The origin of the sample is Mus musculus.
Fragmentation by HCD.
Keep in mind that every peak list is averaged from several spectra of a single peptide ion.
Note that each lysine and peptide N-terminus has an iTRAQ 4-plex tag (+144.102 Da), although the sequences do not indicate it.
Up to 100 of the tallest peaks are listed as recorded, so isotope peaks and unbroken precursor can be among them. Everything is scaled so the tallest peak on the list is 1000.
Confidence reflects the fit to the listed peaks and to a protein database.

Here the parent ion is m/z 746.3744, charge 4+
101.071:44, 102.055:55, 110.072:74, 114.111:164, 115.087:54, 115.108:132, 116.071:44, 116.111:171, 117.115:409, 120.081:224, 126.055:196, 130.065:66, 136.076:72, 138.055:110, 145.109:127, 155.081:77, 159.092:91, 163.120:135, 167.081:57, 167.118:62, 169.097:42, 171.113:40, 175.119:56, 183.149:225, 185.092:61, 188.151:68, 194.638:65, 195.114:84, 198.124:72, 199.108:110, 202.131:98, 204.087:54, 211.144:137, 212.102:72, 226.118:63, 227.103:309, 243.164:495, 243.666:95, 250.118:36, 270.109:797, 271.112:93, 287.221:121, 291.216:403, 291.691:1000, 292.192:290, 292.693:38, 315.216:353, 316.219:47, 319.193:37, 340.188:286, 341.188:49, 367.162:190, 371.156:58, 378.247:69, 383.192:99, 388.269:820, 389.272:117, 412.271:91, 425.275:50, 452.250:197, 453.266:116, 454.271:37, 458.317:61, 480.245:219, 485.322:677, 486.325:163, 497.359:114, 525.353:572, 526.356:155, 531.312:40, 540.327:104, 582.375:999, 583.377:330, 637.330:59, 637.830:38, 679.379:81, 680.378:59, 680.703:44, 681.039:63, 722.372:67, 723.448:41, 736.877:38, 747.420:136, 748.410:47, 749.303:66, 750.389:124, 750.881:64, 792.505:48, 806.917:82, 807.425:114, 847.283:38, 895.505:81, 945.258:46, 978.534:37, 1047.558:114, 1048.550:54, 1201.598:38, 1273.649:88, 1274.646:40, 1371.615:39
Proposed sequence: GIPLPTGDT[+79.9663]S[+79.9663]PEPELLPGDPLPPPK (95%)
Modifications: phosphorylation on T9 and phosphorylation on S10; Molecular formula: C124[13C]6H210N28[15N]2O45P2; Organism: Mus musculus
Ions assigned:
  291.691 y4 2+
  582.375 y4
  388.269 y2
  270.109 PGD internal
  485.322 y3
  525.353 b4
  243.164 y3 2+
  117.115 reporter
  291.216 y1
  315.216 b2
  583.377 y4 M+1
  227.103 PE internal
  292.192 y4 2+ M+1
  340.188 PEL internal
  183.149 IP-CO internal
  480.245 PGDPL internal
  367.162 PGDP internal
  116.111 reporter
  114.111 reporter
  486.325 y3 M+1
  526.356 b4 M+1
  211.144 IP internal
  115.108 reporter
  145.109 whole tag
  287.221 a2
  389.272 y2 M+1
  453.266 PELL internal
  497.359 a4
  199.108 PT internal
  383.192 LPGD internal
  202.131 b1
  243.666 y3 2+ M+1
  271.112 PGD internal M+1
  412.271 b3
  195.114 PP internal
  895.505 b8
  155.081 PG internal
  194.638 y2 2+
  167.118 PP-CO internal
  371.156 PTGD internal
  102.055 immonium E
  341.188 PEL internal M+1
  792.505 y6
  316.219 b2 M+1
  723.448 b6
  531.312 y9 2+
  171.113 PT-CO internal
  292.693 y4 2+ M+2
  454.271 PELL internal M+1
  978.534 b9-H3PO4